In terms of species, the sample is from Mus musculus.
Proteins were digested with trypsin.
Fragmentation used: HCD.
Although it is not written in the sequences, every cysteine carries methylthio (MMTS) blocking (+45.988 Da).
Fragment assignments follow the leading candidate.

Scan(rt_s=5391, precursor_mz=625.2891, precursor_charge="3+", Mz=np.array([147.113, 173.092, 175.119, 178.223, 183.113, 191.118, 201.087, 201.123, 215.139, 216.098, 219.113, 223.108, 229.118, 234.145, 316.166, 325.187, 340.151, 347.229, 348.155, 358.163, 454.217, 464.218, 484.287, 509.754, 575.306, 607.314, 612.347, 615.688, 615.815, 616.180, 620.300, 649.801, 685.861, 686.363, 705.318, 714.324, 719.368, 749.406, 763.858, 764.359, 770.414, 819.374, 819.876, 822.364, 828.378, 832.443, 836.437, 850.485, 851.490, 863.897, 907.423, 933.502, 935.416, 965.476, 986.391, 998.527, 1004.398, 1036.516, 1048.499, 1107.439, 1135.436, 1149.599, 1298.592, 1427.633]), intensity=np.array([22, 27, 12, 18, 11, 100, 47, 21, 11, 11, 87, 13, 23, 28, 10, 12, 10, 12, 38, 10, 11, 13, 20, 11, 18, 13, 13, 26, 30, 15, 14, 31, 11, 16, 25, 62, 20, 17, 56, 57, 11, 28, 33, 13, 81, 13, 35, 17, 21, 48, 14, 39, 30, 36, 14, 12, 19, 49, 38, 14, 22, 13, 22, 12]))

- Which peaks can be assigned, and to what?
  147.113 (y1+), 173.092 (int AE-CO), 183.113 (int LS-H2O), 191.118 (a2+), 201.087 (int AE), 201.123 (int LS), 219.113 (b2+), 229.118 (int EV), 234.145 (y2+), 340.151 (int EVE-H2O), 347.229 (y3+), 348.155 (b3+), 358.163 (int EVE), 484.287 (y4+), 509.754 (y9-H2O++), 575.306 (y10++), 612.347 (y5+), 649.801 (y11++), 705.318 (y12-H2O++), 714.324 (y12++), 749.406 (y6+), 763.858 (y13++), 764.359 (y13++ iso1), 819.374 (y14-H2O++), 819.876 (y14-H2O++ iso1), 828.378 (y14++), 836.437 (y7+), 863.897 (y15++), 965.476 (y8+), 1036.516 (y9+), 1107.439 (b10-H2O+), 1149.599 (y10+), 1298.592 (y11+), 1427.633 (y12+)

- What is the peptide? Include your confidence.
  FAEVECLAESHQHLSK (near certain, 99%)